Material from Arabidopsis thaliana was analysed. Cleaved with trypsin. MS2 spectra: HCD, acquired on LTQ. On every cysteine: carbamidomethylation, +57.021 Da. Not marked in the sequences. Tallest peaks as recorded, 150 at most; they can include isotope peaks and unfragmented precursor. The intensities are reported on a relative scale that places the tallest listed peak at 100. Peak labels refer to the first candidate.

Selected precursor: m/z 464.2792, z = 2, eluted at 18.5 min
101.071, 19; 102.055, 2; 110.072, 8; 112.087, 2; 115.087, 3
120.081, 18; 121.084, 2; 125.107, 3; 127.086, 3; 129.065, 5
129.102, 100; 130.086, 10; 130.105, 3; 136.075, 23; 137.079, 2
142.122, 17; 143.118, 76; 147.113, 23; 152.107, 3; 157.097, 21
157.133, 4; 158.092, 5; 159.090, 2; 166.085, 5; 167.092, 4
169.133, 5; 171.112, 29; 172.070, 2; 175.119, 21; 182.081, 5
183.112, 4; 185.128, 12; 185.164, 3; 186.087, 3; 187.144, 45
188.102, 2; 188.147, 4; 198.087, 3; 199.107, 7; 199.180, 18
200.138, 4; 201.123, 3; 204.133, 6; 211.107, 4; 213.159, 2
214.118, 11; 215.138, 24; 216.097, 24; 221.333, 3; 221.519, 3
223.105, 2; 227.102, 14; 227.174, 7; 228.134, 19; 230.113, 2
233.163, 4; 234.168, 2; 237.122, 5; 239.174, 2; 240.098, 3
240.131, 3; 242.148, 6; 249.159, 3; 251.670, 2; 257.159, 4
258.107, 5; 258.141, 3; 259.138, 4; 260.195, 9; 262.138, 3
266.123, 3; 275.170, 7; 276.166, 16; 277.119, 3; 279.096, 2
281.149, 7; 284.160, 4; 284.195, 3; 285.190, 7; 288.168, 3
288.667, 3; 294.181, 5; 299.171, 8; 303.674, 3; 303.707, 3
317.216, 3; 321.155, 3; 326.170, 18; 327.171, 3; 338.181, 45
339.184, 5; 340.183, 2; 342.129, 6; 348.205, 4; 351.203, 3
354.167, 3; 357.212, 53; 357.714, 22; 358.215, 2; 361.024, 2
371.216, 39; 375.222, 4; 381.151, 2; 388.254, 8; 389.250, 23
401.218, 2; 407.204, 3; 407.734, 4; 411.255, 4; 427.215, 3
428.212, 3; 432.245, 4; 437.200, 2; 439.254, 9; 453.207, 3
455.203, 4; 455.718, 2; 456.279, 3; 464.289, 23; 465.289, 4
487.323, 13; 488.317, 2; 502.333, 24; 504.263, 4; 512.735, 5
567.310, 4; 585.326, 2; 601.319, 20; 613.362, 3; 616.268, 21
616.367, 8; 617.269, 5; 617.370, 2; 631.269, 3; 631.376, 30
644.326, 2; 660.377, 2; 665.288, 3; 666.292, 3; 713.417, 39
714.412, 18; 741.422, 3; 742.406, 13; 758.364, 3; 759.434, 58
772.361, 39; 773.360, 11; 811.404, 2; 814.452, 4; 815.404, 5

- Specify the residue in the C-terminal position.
  Lysine, written K.

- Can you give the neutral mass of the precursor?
  The m/z less the proton mass (1.00728), all multiplied by 2, is 926.544 Da.

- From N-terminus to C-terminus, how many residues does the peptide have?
  Number of residues: 8.

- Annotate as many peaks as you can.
  129.102	y1-H2O
357.212	y6++
187.144	a2
713.417	y6
215.138	b2
147.113	y1
357.714	y6++ 13C
101.071	immonium Q
487.323	y4
130.086	y1-NH3
616.367	y5
388.254	y3
275.170	y2
294.181	b3-H2O
407.734	y7++
348.205	y6-H2O++
188.147	a2 13C
257.159	y2-H2O
258.141	y2-NH3
284.195	a3
130.105	y1-H2O 13C
358.215	y6++ 13C2
102.055	immonium E
617.370	y5 13C

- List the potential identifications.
  ITPEVLQK (prob. 99%)